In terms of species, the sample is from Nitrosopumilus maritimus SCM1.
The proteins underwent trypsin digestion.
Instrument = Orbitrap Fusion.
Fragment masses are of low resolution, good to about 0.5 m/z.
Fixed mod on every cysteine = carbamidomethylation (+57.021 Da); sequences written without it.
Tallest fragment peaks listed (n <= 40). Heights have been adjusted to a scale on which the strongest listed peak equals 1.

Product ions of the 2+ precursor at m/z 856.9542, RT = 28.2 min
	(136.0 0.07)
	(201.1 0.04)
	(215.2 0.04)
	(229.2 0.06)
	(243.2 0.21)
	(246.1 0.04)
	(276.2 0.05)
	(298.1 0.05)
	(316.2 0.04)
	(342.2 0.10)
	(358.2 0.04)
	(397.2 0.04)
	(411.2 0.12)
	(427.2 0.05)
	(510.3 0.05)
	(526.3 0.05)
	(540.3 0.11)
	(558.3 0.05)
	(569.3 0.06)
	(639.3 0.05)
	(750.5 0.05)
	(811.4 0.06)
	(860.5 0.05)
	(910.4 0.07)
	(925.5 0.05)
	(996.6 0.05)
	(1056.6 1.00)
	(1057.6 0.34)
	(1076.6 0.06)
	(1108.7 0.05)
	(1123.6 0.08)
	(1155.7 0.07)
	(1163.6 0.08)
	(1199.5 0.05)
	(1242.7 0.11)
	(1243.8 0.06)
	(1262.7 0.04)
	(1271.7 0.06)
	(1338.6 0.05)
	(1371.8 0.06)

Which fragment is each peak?
215.2 a2+, 229.2 y2-NH3+, 243.2 b2+, 246.1 y2+, 342.2 b3+, 358.2 y3-NH3+, 540.3 b5-H2O+, 558.3 b5+, 569.3 y10-H2O++, 639.3 b6-H2O+, 860.5 y7+, 1056.6 y9+, 1057.6 y9+ isotope, 1155.7 y10+, 1242.7 y11+, 1243.8 y11+ isotope, 1338.6 b12+, 1371.8 y12+

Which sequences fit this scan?
  IEVESVPVENEIEVK (prob. 0.99)

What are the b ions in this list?
b2, b3, b5 and b12.

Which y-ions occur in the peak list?
y2, y7, y9, y10, y11 and y12.